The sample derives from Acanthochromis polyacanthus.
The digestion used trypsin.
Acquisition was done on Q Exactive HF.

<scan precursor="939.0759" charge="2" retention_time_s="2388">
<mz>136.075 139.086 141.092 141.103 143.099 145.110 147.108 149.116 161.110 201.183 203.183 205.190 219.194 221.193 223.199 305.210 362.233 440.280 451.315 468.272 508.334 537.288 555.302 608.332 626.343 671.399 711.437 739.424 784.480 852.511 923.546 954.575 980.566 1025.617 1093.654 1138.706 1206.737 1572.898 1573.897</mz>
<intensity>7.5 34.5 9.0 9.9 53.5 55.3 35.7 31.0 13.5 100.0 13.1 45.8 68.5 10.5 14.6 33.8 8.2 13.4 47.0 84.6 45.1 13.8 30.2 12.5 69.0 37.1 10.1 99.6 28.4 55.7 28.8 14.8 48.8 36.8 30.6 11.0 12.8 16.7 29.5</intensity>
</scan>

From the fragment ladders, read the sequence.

From precursor m/z 939.0759 and charge 2+, the neutral mass comes to 1876.137 Da.

Reading the y ions from the C-terminus, with water plus a proton (19.018) as the start:
y1 451.315: +432.297 = K(+304.21)
y2 508.334: +57.019 = G
y3 671.399: +163.065 = Y
y4 784.480: +113.081 = L/I
y6 954.575: +170.095 = a gap that may be A + V, or G + L/I (this step gives no order)
y7 1025.617: +71.042 = A
y8 1138.706: +113.089 = L/I
MH+ - last y ion: 738.44 = a gap, not read here

b ions in order from the N-terminus, measured from a proton (1.007):
b1 468.272: +467.265 = Y with the terminal +304.21
b2 555.302: +87.030 = S
b3 626.343: +71.041 = A
b4 739.424: +113.081 = L/I
b5 852.511: +113.087 = L/I
b6 923.546: +71.035 = A
b7 980.566: +57.020 = G
b8 1093.654: +113.088 = L/I
b9 1206.737: +113.083 = L/I
The last b ion falls 652.40 short of MH+ minus water, which corresponds to a gap, not read here

The peptide in the match is (itraq8)-YSALIAGIIYGK(itraq8), at 1876.128 Da by calculation. These steps cannot tell L from I.

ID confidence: good, 90%
Matched peaks: 451.315 y(1) | 508.334 y(2) | 671.399 y(3) | 784.480 y(4) | 954.575 y(6) | 1025.617 y(7) | 1138.706 y(8) | 468.272 b(1) | 555.302 b(2) | 626.343 b(3) | 739.424 b(4) | 852.511 b(5) | 923.546 b(6) | 980.566 b(7) | 1093.654 b(8) | 1206.737 b(9) | 537.288 b(2)-H2O | 608.332 b(3)-H2O | 440.280 a(1) | 136.075 imm Y | 305.210 tag ion